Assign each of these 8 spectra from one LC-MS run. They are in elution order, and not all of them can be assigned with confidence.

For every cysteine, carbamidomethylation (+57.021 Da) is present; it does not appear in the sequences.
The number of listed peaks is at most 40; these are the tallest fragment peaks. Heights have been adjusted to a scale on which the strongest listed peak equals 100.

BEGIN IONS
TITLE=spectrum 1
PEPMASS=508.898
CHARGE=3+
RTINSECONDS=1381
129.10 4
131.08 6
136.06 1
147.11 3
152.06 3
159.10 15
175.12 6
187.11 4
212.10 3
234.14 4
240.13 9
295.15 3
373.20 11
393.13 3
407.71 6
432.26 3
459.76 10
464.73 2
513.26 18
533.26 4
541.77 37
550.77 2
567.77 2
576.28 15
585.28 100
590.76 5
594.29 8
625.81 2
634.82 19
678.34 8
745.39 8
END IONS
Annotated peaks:
- 175.12: y1
- 432.26: y3
- 745.39: y6
- 373.20: y6 2+
- 590.76: y10 2+
- 407.71: y7-H3PO4 2+
- 464.73: y8-H3PO4 2+
- 513.26: y9-H3PO4 2+
- 541.77: y10-H3PO4 2+
- 585.28: y11-H3PO4 2+
- 634.82: y12-H3PO4 2+
- 678.34: y13-H3PO4 2+
- 240.13: b3-H2O
- 131.08: a2
- 187.11: int. SV
- 212.10: int. PN
ID: ASVSGPNS(ph)PSETRR
Confidence: 0.99
Modified residues: phosphorylation on S8; Explained intensity: 76%; Bonds covered: 4 of 13; Order not fixed by the main ion series: A1-S4, G5-S8, P9-E11, T12-R13

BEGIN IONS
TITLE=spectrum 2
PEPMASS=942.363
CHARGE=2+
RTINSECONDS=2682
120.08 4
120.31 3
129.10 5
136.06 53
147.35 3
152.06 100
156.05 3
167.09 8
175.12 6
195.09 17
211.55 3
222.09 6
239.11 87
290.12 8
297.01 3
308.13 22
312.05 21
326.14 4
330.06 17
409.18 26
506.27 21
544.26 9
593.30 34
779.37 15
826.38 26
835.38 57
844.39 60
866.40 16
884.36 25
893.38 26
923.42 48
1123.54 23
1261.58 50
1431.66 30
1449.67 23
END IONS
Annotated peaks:
- 175.12: y1
- 506.27: y4
- 593.30: y5
- 779.37: y7
- 866.40: y8
- 923.42: y9
- 1123.54: y11
- 239.11: b2
- 326.14: b3
- 308.13: b3-H2O
- 409.18: b4-H3PO4
- 893.38: parent-H3PO4 2+
- 120.08: immonium F
ID: THST(ph)SS(ph)SLGSGESPFSR
Confidence: 0.25
Next best: THS(ph)TSS(ph)SLGSGESPFSR, probability 0.25; THSTS(ph)S(ph)SLGSGESPFSR, probability 0.20; THST(ph)S(ph)SSLGSGESPFSR, probability 0.05

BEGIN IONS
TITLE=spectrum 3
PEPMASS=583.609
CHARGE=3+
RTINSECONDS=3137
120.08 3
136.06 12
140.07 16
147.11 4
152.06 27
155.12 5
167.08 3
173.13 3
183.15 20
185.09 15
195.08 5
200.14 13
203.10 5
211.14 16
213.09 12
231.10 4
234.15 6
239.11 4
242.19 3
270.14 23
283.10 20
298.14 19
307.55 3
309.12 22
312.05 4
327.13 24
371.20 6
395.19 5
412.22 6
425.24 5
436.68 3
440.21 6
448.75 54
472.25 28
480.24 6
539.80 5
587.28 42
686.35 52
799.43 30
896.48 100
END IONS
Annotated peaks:
- 147.11: y1
- 234.15: y2
- 371.20: y3
- 472.25: y4
- 587.28: y5
- 686.35: y6
- 799.43: y7
- 896.48: y8
- 448.75: y8 2+
- 231.10: b2
- 539.80: y10-H3PO4 2+
- 213.09: b2-H2O
- 327.13: b3-H2O
- 440.21: b4-H2O
- 203.10: a2
- 183.15: int. LP-CO
- 211.14: int. LP
- 239.11: int. TH
- 425.24: int. PLVD
ID: ETNLDS(ph)LPLVDTHSK
Confidence: 0.99
Modified residues: phosphorylation on S6; Explained intensity: 66%; Bonds covered: 9 of 14; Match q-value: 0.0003; Order not fixed by the main ion series: E1-T2, N3-L7

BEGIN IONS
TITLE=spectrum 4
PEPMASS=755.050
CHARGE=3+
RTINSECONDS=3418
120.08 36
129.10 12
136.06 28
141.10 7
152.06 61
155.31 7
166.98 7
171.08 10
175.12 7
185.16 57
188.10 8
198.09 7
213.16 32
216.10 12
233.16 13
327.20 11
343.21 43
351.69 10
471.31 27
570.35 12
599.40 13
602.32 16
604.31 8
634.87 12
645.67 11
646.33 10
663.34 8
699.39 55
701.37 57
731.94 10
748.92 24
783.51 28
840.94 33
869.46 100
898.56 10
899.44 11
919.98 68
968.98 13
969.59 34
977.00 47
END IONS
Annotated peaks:
- 175.12: y1
- 343.21: y3
- 471.31: y4
- 599.40: y5
- 783.51: y7
- 898.56: y8
- 969.59: y9
- 570.35: y11 2+
- 634.87: y12 2+
- 699.39: y13 2+
- 748.92: y14 2+
- 968.98: y18 2+
- 213.16: b2
- 327.20: b3
- 840.94: y16-H3PO4 2+
- 869.46: y17-H3PO4 2+
- 919.98: y18-H3PO4 2+
- 977.00: y19-H3PO4 2+
- 185.16: a2
- 188.10: int. NT-CO
- 198.09: int. NT-H2O
- 216.10: int. NT
ID: VLNTGS(ph)DVEEAVADALKKPAR
Confidence: 0.99
Modified residues: phosphorylation on S6; Explained intensity: 67%; Bonds covered: 13 of 20; Order not fixed by the main ion series: V1-L2, T4-D7, A11-V12, A15-L16, P19-A20

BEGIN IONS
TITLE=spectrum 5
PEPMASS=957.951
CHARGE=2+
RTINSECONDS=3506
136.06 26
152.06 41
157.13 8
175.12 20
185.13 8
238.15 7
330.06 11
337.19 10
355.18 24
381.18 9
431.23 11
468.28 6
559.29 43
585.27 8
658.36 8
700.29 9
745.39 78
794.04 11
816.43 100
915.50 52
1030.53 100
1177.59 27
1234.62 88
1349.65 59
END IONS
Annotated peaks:
- 175.12: y1
- 431.23: y3
- 559.29: y4
- 658.36: y5
- 745.39: y6
- 816.43: y7
- 915.50: y8
- 1030.53: y9
- 1177.59: y10
- 1234.62: y11
- 1349.65: y12
- 185.13: b2
- 468.28: b5-H3PO4
- 157.13: a2
ID: IATS(ph)LDGFDVASVQQQR
Confidence: 0.55
Next best: IAT(ph)SLDGFDVASVQQQR, probability 0.40

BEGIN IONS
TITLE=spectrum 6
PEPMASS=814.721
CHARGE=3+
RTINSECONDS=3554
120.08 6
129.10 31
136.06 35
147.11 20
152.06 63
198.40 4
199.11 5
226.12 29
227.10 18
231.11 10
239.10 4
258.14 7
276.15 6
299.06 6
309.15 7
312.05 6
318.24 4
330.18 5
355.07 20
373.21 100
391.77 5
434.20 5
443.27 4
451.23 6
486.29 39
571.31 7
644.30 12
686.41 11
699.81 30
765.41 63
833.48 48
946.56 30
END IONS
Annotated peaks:
- 147.11: y1
- 276.15: y2
- 373.21: y3
- 486.29: y4
- 686.41: y6
- 833.48: y7
- 946.56: y8
- 571.31: b5
- 129.10: y1-H2O
- 258.14: y2-H2O
- 699.81: b13-H3PO4 2+
- 199.11: int. PE-CO
- 226.12: int. PQ
- 227.10: int. PE
- 120.08: immonium F
ID: KIEEAMDGSET(ph)PQLFTVLPEK
Confidence: 0.80
Next best: KIEEAMDGS(ph)ETPQLFTVLPEK, probability 0.10

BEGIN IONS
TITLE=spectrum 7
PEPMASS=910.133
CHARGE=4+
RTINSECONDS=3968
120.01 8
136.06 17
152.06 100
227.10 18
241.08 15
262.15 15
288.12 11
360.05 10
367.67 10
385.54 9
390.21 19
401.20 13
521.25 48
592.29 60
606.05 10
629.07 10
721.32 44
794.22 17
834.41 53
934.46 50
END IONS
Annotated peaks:
- 262.15: y2
- 390.21: y3
- 521.25: y4
- 592.29: y5
- 721.32: y6
- 834.41: y7
- 934.46: b9-H3PO4
- 227.10: int. PE
ID: VT(ph)DALPEPEPPGAMAASEDEEEEEEALEAMQSR
Confidence: 0.50
Next best: VTDALPEPEPPGAMAAS(ph)EDEEEEEEALEAMQSR, probability 0.10

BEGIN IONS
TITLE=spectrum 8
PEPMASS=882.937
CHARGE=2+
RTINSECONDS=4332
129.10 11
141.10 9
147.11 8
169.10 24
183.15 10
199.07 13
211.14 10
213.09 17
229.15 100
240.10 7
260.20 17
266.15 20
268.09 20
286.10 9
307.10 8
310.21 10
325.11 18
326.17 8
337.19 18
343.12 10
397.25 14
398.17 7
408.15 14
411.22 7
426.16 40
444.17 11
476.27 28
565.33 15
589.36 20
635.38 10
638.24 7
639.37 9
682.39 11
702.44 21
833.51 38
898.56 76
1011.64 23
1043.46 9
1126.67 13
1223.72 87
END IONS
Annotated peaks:
- 147.11: y1
- 260.20: y2
- 476.27: y4
- 589.36: y5
- 702.44: y6
- 898.56: y8
- 1011.64: y9
- 1126.67: y10
- 1223.72: y11
- 129.10: y1-H2O
- 682.39: y13-H3PO4 2+
- 199.07: b2-H2O
- 286.10: b3-H2O
- 343.12: b4-H2O
- 444.17: b5-H3PO4
- 183.15: int. LP-CO
- 211.14: int. LP
- 213.09: int. PD
- 310.21: int. LPV
- 326.17: int. PDL
- 635.38: int. PDLPVL
- 639.37: int. PVLLTD
ID: (ac)-SSSGT(ph)PDLPVLLTDLK
Confidence: 0.35
Next best: (ac)-S(ph)SSGTPDLPVLLTDLK, probability 0.25; (ac)-SS(ph)SGTPDLPVLLTDLK, probability 0.25; (ac)-SSS(ph)GTPDLPVLLTDLK, probability 0.10

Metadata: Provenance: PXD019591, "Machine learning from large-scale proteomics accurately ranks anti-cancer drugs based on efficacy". The biological material was derived from Homo sapiens. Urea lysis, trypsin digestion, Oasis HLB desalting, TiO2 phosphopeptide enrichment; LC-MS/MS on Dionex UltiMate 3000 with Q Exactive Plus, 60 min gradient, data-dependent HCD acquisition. Conditions of this sample: material: cancer cell line. The protease here was trypsin. Analysis was carried out on Q Exactive Plus.